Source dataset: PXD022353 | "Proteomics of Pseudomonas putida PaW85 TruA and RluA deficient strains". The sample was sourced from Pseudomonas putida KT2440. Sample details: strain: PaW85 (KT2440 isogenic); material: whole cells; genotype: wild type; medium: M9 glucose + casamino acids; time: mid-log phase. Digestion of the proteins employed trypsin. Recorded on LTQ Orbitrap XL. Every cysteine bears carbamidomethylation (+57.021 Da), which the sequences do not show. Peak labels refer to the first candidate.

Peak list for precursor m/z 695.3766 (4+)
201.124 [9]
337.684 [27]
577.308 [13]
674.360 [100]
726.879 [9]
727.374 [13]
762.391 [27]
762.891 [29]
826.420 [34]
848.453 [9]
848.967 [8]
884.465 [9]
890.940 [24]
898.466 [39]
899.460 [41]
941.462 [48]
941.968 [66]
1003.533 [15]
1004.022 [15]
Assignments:
577.308 → y5
674.360 → y6 +P
337.684 → y6++
848.453 → y15++
899.460 → b9
898.466 → b17++
1003.533 → b19++ +PL
Peptide call: KATNGQALDLAAVEREQPLVPSFAPR [0.60] / anything else [0.40]
Measured neutral mass: 2777.477 Da